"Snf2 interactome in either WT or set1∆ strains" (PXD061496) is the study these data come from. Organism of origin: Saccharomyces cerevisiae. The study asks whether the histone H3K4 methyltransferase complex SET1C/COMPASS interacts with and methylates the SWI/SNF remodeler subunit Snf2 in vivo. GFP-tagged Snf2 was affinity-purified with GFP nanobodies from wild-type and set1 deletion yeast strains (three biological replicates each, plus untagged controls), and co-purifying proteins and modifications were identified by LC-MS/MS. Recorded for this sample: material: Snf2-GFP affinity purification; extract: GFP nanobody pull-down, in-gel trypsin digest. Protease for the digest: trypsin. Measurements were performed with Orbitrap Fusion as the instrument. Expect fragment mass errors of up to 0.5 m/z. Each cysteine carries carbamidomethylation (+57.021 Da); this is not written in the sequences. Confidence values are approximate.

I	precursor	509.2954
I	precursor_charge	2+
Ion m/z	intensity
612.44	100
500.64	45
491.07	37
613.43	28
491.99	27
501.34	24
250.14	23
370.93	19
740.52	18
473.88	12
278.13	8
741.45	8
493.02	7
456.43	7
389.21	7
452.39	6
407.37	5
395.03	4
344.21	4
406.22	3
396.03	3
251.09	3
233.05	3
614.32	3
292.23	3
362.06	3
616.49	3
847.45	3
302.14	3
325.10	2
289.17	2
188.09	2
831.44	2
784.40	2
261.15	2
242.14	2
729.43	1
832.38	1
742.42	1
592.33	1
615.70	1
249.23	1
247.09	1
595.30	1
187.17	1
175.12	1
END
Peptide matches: {"NYKPLINR": "98%"}
Modified residues: none | Molecular formula: C46H76N14O12 | Monoisotopic mass: 1016.5767 Da | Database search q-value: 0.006 | From protein: SWI/SNF chromatin-remodeling complex subunit SWI1 (SWI1, P09547) | Residues: 663-670 | Measured neutral mass: 1016.576 Da | Order not fixed by the main ion series: P4-L5, I6-R8
Labelled peaks: 250.14 = a2, 278.13 = b2, 370.93 = y6^2, 389.21 = b3-NH3, 406.22 = b3, 452.39 = y7^2, 500.64 = precursor-H2O^2, 612.44 = y5, 613.43 = y5 isotope, 616.49 = b5, 740.52 = y6, 741.45 = y6 isotope